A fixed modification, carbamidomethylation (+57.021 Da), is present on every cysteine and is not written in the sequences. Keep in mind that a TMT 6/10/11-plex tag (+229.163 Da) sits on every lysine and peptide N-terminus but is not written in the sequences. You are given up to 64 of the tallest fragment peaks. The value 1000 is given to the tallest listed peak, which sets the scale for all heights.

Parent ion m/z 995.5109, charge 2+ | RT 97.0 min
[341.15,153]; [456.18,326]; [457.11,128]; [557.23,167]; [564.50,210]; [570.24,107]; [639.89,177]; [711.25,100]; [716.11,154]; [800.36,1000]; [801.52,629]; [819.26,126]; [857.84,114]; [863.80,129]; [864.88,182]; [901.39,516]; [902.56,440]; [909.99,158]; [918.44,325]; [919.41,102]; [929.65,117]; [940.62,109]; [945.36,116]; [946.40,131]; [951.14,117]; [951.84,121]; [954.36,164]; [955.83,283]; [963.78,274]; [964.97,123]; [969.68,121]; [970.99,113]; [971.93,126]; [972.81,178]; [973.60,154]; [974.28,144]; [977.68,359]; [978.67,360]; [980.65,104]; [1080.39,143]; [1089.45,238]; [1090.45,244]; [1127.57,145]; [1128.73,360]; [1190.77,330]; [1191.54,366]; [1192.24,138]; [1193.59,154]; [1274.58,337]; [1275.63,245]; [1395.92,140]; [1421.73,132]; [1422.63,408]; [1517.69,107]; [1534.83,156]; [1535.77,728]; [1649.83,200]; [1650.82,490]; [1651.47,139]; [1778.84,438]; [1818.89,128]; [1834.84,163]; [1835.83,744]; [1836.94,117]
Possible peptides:
- ILTQDTPEFFIDQGH [99%]
Molecular formula: C88[13C]4H137N20[15N]O28
Calculated mass: 1989.0046 Da
Precursor error: +1.3 ppm
Share of listed intensity explained: 34%
Cleavages seen: 9 of 14
From protein: BPI fold-containing family B member 1 (BPIFB1, Q8TDL5)
Organism: Homo sapiens
Observed mass: 1989.007 Da
Peptide ends: one end was not made by the enzyme
Interpreted peaks: 341.15 = y3 | 456.18 = y4 or b2 | 557.23 = b3 | 716.11 = y6 | 800.36 = b5 | 801.52 = b5 iso1 | 901.39 = b6 | 974.28 = y8-H2O | 1089.45 = y9 | 1127.57 = b8 | 1190.77 = y10 | 1274.58 = b9 | 1275.63 = b9 iso1 | 1421.73 = b10 | 1517.69 = b11-NH3 or y13-NH3 | 1534.83 = b11 | 1649.83 = b12 | 1834.84 = b14

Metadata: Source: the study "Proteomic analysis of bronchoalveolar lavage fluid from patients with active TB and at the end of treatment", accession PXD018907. Source species: Homo sapiens. Sample details: material: bronchoalveolar lavage fluid supernatant; mixed groups: active TB pretreatment and end of treatment in one TMT set; extract: albumin and IgG depleted, C18 StageTip fractionated peptides; fraction: fraction 4. The proteins had been digested by trypsin. MS2 spectra: CID, acquired on Orbitrap Fusion Lumos. The fragment scans are low resolution (about ±0.5 m/z).